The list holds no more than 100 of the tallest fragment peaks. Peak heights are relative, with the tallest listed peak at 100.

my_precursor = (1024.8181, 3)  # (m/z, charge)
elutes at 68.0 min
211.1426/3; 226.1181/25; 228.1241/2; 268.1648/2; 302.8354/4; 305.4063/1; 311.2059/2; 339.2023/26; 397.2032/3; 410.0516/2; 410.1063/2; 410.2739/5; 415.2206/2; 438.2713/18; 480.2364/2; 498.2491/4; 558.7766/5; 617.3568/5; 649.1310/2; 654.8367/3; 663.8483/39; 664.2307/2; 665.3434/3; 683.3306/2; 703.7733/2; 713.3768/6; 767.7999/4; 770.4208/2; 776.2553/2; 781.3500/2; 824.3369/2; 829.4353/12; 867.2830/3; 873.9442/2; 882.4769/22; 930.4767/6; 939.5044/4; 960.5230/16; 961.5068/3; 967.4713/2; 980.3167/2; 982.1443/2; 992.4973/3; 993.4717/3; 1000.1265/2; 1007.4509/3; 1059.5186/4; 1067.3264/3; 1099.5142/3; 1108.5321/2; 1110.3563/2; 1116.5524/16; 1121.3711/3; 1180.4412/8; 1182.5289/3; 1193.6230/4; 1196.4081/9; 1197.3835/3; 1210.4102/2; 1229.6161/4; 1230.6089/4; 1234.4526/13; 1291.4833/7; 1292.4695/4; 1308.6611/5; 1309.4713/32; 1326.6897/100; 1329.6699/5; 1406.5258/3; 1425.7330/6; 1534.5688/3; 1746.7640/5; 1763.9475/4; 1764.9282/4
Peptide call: VTEEC[Glutathione]EEAIPQLVPIGETPDKENVK (0.80)
Peak identities: 211.1426 is internal IP | 226.1181 is internal PQ | 268.1648 is internal PIG | 339.2023 is internal IPQ | 397.2032 is internal PIGE | 415.2206 is y7(2+) | 438.2713 is internal PQLV | 498.2491 is internal PIGET | 558.7766 is y10(2+) | 617.3568 is y5 | 654.8367 is y12-18(2+) | 663.8483 is y12(2+) | 683.3306 is internal PDKENV | 713.3768 is y13(2+) | 829.4353 is y7 | 867.2830 is b5 | 873.9442 is y16-17(2+) | 882.4769 is y16(2+) | 930.4767 is y8 | 1059.5186 is y9 | 1099.5142 is y10-17 | 1116.5524 is y10 | 1196.4081 is b8 | 1229.6161 is y11 | 1230.6089 is y11 M+1 | 1291.4833 is b9-18 | 1308.6611 is y12-18 | 1309.4713 is b9 | 1326.6897 is y12 | 1406.5258 is b10 | 1425.7330 is y13 | 1534.5688 is b11 | 1746.7640 is b13 | 1763.9475 is y16

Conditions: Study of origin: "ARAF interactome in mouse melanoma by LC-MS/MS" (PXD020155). Organism of origin: Mus musculus. Experimental condition: strain: NRAS-mutated mouse melanoma cells; material: cultured melanoma cells; medium: HAM F-12 with 10% fetal bovine serum; extract: anti-ARAF immunoprecipitation, on-bead tryptic digest. Cleaved with trypsin. Peptides were fragmented with HCD and the spectra were recorded on Q Exactive HF-X.